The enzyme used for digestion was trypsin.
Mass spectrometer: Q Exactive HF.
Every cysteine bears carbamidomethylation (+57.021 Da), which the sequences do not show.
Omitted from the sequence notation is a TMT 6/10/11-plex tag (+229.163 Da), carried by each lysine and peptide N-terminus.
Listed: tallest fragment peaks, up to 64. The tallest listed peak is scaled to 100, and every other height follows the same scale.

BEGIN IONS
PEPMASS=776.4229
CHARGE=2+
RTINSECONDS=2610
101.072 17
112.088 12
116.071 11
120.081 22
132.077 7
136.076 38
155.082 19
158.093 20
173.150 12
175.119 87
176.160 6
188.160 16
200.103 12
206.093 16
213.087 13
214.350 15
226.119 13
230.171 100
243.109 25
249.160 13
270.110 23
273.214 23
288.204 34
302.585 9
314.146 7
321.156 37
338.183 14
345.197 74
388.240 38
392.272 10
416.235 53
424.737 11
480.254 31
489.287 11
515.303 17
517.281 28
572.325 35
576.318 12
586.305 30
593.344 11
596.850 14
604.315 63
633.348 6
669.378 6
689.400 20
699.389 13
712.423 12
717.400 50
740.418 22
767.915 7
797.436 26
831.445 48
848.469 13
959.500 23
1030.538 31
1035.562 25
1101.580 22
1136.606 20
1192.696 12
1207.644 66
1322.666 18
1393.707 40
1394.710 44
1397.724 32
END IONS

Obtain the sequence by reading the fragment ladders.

With m/z 776.4229 and charge 2+, the precursor has a neutral mass of 1550.831 Da.

y series (read from the C-terminus; start 19.018, water plus a proton):
y1 175.119: +156.101 = R
y2 338.183: +163.064 = Y
y? 593.344: +255.161 = a gap (could be R + V, in either order)
y? 1035.562: +442.218 = a gap, left open
y? 1136.606: +101.044 = T
y? 1207.644: +71.038 = A
Intact peptide (MH+) less the final y ion: 344.19 = D with the terminal +229.16

Here is the b series, read from the N-terminus and starting from a proton (1.007):
b1 345.197: +344.190 = D with the terminal +229.16
b2 416.235: +71.038 = A
b3 517.281: +101.046 = T
b4 604.315: +87.034 = S
b5 717.400: +113.085 = L/I
b6 831.445: +114.045 = N
b7 959.500: +128.055 = Q
b8 1030.538: +71.038 = A
b9 1101.580: +71.042 = A
Last b ion to MH+ minus water: 432.25 = a gap, left open

Given the precursor mass, the b ion at 1101.580 and the y ion at 338.183 break bonds that are 113.08 apart: L/I

The matched sequence, DATSLNQAALYR, has a theoretical mass of 1550.826 Da. The masses do not tell L from I, so that choice is not read from the ladders.

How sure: 99%
Ions assigned:
* 101.072 = imm. Q
* 112.088 = imm. R-NH3
* 136.076 = imm. Y
* 158.093 = y1-NH3
* 175.119 = y1
* 200.103 = int QA
* 230.171 = intact tag
* 243.109 = int NQ
* 314.146 = int NQA
* 321.156 = y2-NH3
* 338.183 = y2
* 345.197 = b1
* 388.240 = a2
* 416.235 = b2
* 489.287 = a3
* 517.281 = b3
* 576.318 = y5-NH3
* 586.305 = b4-H2O
* 593.344 = y5
* 604.315 = b4
* 689.400 = a5
* 699.389 = b5-H2O
* 717.400 = b5
* 767.915 = parent-NH3^2+
* 831.445 = b6
* 959.500 = b7
* 1030.538 = b8
* 1035.562 = y9
* 1101.580 = b9
* 1136.606 = y10
* 1207.644 = y11